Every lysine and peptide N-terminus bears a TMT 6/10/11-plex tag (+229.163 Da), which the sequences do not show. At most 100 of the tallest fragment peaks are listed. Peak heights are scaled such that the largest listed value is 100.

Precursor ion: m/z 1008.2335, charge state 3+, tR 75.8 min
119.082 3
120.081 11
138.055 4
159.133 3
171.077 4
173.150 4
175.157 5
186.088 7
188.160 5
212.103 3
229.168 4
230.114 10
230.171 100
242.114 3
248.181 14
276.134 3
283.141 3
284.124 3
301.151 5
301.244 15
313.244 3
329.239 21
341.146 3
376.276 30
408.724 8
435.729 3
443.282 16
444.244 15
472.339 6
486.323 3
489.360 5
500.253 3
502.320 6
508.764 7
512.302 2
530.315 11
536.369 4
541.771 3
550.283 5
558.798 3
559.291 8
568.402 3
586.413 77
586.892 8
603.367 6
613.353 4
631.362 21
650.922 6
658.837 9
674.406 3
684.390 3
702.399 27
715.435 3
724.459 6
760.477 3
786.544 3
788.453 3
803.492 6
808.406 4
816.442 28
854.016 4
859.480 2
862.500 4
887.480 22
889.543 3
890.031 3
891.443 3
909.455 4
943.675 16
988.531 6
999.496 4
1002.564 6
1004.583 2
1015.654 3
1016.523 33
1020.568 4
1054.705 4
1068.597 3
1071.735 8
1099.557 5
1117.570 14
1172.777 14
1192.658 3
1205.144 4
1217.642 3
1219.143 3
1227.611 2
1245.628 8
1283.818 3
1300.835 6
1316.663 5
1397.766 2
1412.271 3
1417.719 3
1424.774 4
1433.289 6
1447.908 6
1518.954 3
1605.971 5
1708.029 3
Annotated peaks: immonium F at 120.081 | internal AN at 186.088 | internal TQ-18 at 212.103 | internal TQ at 230.114 | tag ion at 230.171 | internal FQ at 276.134 | internal TQA-18 at 283.141 | internal TQA at 301.151 | a1 at 301.244 | b1 at 329.239 | y1 at 376.276 | b2 at 443.282 | y4^2+ at 472.339 | internal QK at 486.323 | y2 at 489.360 | a3 at 502.320 | b3-18 at 512.302 | b3 at 530.315 | y5^2+ at 536.369 | y3-18 at 568.402 | y3 at 586.413 | y6^2+ at 586.892 | a4 at 603.367 | b4-18 at 613.353 | b4 at 631.362 | y7^2+ at 650.922 | a5 at 674.406 | b5-18 at 684.390 | b5 at 702.399 | internal QTQK at 715.435 | y8^2+ at 724.459 | a6 at 788.453 | y10^2+ at 803.492 | b6 at 816.442 | y11^2+ at 854.016 | a7 at 859.480 | b7 at 887.480 | y4 at 943.675 | a8 at 988.531 | b8-17 at 999.496 | p-17^3+ at 1002.564 | b8 at 1016.523 | y5-17 at 1054.705 | y5 at 1071.735 | b9-18 at 1099.557 | b9 at 1117.570 | y6 at 1172.777 | b19^2+ at 1219.143 | b10-18 at 1227.611 | b10 at 1245.628 | y7-17 at 1283.818 | y7 at 1300.835 | b11 at 1316.663 | b12 at 1417.719 | y8 at 1447.908 | y9 at 1518.954 | y10 at 1605.971
Possible sequences:
  VNSTANAETQATSAFQTQKPLK | 99%
Chemical formula: C123[13C]12H223N32[15N]3O42
Matched intensity: 77%
Cleavages seen: 21 of 21
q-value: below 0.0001
Protein's organism: Homo sapiens
Precursor neutral mass: 3021.679 Da
Stretches of unproven order: none

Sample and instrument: The sample was obtained from Homo sapiens. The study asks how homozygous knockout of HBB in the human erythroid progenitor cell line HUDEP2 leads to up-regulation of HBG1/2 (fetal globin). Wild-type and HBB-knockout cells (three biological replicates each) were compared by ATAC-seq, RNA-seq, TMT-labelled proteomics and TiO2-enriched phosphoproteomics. Experimental condition: strain: HUDEP2; material: cells; mixed conditions: wild type and HBB knockout. Digestion was done with trypsin. MS2 spectra: HCD, acquired on LTQ Orbitrap.